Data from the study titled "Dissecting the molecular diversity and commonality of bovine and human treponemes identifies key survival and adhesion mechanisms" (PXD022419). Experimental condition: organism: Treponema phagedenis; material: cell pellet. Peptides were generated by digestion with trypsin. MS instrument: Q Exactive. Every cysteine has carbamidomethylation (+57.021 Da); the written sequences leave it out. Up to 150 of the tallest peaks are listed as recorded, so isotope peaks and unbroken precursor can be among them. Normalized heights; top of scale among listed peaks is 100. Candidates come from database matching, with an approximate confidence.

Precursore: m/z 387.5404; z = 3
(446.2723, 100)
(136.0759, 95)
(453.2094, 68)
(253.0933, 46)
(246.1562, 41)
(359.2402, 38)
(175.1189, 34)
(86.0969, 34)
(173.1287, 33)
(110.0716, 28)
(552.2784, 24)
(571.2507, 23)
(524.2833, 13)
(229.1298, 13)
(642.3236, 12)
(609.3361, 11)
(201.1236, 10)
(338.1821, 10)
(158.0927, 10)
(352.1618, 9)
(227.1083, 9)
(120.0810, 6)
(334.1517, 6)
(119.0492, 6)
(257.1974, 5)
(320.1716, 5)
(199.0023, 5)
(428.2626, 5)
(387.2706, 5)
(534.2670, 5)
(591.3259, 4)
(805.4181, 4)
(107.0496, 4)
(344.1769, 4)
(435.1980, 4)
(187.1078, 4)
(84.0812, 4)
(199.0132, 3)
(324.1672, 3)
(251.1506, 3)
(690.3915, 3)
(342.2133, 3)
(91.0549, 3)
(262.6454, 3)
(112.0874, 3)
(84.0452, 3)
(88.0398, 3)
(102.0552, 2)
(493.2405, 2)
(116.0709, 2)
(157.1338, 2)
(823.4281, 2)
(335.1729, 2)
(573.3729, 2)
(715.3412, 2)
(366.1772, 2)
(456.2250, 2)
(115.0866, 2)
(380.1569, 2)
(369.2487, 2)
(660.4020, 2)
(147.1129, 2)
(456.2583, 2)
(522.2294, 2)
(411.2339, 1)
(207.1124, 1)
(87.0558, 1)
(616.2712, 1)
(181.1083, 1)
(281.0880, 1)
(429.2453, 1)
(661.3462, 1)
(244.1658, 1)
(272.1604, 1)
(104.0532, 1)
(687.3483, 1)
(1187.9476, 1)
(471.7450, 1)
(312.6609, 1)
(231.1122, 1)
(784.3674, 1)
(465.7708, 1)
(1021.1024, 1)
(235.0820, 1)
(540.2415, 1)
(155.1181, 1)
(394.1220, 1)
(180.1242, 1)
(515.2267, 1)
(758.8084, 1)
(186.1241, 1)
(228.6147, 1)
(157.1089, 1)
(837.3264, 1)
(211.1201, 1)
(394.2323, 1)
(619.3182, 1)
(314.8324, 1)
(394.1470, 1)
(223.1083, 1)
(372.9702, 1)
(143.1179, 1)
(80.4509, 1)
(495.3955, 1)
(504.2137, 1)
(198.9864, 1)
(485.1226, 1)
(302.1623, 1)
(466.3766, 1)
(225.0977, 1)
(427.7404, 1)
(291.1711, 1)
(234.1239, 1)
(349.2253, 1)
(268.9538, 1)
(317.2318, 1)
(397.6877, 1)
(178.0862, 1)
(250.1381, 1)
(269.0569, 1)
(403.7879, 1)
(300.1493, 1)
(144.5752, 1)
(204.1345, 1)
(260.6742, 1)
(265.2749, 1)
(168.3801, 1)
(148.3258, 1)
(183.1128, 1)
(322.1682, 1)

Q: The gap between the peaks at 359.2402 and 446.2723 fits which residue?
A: Here the gap is 87.0321, a match for serine (S) with its residue mass of 87.0320.

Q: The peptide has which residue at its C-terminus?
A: Arginine, symbol R.

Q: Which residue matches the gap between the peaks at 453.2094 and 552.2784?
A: Gap of 99.0690 observed, consistent with residue mass 99.0684 for valine (V).

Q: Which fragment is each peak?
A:
175.12: y1
246.16: y2
359.24: y3
180.12: y3^2+
446.27: y4
609.34: y5
823.43: y7
201.12: b2
338.18: b3
453.21: b4
227.11: b4^2+
552.28: b5
715.34: b6
157.11: y1-H2O
158.09: y1-NH3
229.13: y2-NH3
342.21: y3-NH3
428.26: y4-H2O
429.25: y4-NH3
591.33: y5-H2O
690.39: y6-H2O
805.42: y7-H2O
471.75: y8-H2O^2+
183.11: b2-H2O
320.17: b3-H2O
435.20: b4-H2O
534.27: b5-H2O
784.37: b7-H2O
173.13: a2
524.28: a5
687.35: a6
225.10: int HN[Deamidated]-CO
251.15: int IH
253.09: int HN[Deamidated]
272.16: int SLA
352.16: int HN[Deamidated]V
366.18: int IHN[Deamidated]
515.23: int HN[Deamidated]VY
86.10: L/I immonium
110.07: H immonium
112.09: R-NH3 immonium
136.08: Y immonium

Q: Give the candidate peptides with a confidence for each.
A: SIHN[Deamidated]VYSLAR (very high)

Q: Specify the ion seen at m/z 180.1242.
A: The m/z 180.1242 peak is y3^2+, meaning the last 3 residues (LAR), charge 2+.

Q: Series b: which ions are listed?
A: b2, b3, b4, b5 and b6.

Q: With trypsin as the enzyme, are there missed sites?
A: No missed sites.